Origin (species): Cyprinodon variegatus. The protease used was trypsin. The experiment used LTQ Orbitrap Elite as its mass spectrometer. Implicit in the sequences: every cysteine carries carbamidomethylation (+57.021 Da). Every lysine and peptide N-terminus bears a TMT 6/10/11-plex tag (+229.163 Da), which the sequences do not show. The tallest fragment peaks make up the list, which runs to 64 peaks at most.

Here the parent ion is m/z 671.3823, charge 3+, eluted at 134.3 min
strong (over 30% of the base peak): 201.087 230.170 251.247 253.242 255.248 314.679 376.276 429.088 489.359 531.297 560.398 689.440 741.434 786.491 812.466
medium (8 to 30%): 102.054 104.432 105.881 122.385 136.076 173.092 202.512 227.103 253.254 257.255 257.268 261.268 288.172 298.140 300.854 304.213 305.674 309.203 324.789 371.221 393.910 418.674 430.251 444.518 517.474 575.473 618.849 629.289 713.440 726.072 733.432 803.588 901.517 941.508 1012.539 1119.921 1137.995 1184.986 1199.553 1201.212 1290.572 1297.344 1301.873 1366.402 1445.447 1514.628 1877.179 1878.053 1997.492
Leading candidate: EATPLAEAVDPEALK, probability 0.99
Modified residues: only the fixed ones; Calculated monoisotopic mass: 2011.1243 Da; Share of listed intensity explained: 43%; Bond coverage: 12 of 14; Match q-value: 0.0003; Source protein: Apolipoprotein A-IV (A0A3Q2CTA7); Position in protein: 137-151; Organism: Cyprinodon variegatus; Order not shown by the fragments: E1-A2, P4-L5
Fragment ions: 102.054 (immonium E) | 230.170 (whole tag) | 298.140 (int. PEA) | 376.276 (y1) | 430.251 (b2) | 489.359 (y2) | 531.297 (b3) | 560.398 (y3) | 689.440 (y4) | 713.440 (a5) | 741.434 (b5) | 786.491 (y5) | 812.466 (b6) | 901.517 (y6) | 941.508 (b7) | 1012.539 (b8)